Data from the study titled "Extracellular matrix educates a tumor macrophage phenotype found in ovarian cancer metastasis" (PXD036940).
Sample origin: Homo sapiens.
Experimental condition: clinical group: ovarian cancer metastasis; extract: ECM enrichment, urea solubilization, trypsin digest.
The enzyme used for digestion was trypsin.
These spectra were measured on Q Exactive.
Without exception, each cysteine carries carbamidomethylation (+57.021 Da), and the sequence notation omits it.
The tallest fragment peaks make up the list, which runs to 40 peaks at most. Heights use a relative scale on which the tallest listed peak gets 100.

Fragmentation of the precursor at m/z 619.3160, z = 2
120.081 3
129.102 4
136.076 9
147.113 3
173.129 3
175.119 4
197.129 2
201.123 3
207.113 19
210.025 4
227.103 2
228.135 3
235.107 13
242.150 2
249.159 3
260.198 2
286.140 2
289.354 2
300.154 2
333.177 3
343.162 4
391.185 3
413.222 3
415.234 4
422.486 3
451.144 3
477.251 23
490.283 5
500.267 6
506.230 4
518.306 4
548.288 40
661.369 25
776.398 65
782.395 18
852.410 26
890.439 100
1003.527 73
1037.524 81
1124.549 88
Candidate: AYLNDLAGCIK (99%)
Monoisotopic mass: 1236.6173 Da; Bond coverage: 8 of 10; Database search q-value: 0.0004; From protein: Aldehyde dehydrogenase 1A1 (ALDH1A1, P00352); Stretches of unproven order: A1-Y2, G8-C9
Marked peaks: 147.113 is y1, 260.198 is y2, 477.251 is y4, 548.288 is y5, 661.369 is y6, 776.398 is y7, 890.439 is y8, 1003.527 is y9, 235.107 is b2, 129.102 is y1-H2O, 207.113 is a2, 228.135 is LN internal, 242.150 is LAG internal, 300.154 is DLA internal, 343.162 is LND internal, 136.076 is immonium Y